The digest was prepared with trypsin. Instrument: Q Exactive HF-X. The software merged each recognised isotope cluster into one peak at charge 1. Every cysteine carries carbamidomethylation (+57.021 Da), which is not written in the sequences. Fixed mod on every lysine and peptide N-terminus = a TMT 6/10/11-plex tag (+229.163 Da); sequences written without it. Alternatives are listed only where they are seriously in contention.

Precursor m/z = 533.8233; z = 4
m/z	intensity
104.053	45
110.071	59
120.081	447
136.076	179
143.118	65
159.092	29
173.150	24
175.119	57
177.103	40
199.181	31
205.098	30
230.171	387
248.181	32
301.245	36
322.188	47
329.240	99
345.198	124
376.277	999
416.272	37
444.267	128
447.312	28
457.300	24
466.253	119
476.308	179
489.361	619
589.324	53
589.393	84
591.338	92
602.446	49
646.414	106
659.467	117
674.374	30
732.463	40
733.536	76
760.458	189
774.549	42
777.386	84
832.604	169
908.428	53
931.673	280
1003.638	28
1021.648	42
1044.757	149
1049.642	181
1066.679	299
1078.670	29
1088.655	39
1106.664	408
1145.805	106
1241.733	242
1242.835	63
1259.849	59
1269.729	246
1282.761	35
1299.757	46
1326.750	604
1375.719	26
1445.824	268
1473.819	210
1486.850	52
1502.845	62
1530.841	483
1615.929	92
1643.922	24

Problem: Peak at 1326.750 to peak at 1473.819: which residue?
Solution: Gap: 147.069 | Match: phenylalanine (F) | Residue mass: 147.068

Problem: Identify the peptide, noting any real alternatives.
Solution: DVFTKGYGFGLIK
Reliability: 99%

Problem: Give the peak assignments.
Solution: 120.081 is imm. F; 136.076 is imm. Y; 177.103 is internal GF-28; 205.098 is internal GF; 230.171 is intact tag; 345.198 is b1; 376.277 is y1; 416.272 is a2; 444.267 is b2; 489.361 is y2; 591.338 is b3; 602.446 is y3; 659.467 is y4; 674.374 is b4-18; 1021.648 is a5; 1049.642 is b5; 1078.670 is a6; 1088.655 is b6-18; 1106.664 is b6; 1241.733 is a7; 1269.729 is b7; 1326.750 is b8; 1445.824 is a9; 1473.819 is b9; 1502.845 is a10; 1530.841 is b10; 1615.929 is a11; 1643.922 is b11

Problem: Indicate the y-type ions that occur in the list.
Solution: y1, y2, y3 and y4.

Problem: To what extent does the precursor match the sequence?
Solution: Since the calculated m/z is 533.8235, the error works out to -0.4 ppm.

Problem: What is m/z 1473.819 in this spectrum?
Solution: Assignment for m/z 1473.819: b9, i.e. the first 9 residues (DVFTKGYGF), charge 1+.

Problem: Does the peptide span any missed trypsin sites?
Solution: Cleavage was missed after K5, for a total of 1.